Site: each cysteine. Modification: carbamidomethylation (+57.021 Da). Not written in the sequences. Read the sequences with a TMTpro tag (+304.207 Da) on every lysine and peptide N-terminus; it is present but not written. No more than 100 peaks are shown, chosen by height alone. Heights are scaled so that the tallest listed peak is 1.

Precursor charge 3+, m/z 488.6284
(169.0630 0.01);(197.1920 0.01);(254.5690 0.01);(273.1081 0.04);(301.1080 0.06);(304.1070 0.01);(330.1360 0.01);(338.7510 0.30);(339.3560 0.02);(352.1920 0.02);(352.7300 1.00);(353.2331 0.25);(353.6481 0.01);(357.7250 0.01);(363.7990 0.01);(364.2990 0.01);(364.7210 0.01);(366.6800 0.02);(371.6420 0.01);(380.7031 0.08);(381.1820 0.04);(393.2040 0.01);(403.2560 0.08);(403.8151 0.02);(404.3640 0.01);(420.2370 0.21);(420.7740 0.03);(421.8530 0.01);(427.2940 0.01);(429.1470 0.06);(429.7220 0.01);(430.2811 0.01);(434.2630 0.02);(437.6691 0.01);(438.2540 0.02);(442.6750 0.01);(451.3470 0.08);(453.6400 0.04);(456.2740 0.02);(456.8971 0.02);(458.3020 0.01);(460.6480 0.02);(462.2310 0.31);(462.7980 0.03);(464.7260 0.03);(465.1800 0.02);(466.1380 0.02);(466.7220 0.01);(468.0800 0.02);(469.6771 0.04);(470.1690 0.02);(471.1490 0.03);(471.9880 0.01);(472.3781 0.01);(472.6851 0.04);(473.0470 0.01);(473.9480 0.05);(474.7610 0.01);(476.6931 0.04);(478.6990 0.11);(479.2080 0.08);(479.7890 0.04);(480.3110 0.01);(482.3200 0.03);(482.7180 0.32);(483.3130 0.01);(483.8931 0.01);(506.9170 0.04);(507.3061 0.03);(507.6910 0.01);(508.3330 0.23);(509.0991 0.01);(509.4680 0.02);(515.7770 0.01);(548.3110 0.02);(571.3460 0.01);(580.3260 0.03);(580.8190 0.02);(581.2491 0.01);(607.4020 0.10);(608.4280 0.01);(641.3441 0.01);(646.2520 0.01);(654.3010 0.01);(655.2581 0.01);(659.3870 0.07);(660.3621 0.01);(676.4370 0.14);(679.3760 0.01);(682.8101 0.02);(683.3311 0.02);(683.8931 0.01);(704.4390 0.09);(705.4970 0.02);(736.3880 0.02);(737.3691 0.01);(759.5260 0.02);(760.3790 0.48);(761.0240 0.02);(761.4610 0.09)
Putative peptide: EPGATPVGK
Assignment confidence: 99%
Chemical formula: C53[13C]14H112N12[15N]4O19
Theoretical neutral mass: 1462.8641 Da
Precursor error: -0.5 ppm
Matched intensity: 40%
Protein: Thymidylate kinase (tmk, A0A291QD58)
Measured neutral mass: 1462.863 Da
Residues whose order the peaks leave open: P2-A4, G8-K9
Assigned peaks: 508.33 [y2], 607.40 [y3], 704.44 [y4], 352.73 [y4++], 403.26 [y5++], 434.26 [b1], 760.38 [b5], 507.31 [y8-NH3++], 641.34 [b4-H2O], 353.23 [y4++ 13C]

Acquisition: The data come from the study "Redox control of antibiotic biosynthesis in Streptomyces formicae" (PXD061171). The sample was taken from Streptomyces formicae. Experimental condition: material: whole-cell biomass; medium: SFM agar; time: 5 days growth. The proteins were cleaved with trypsin. The measurements used Orbitrap Eclipse as the mass spectrometer and CID for fragmentation.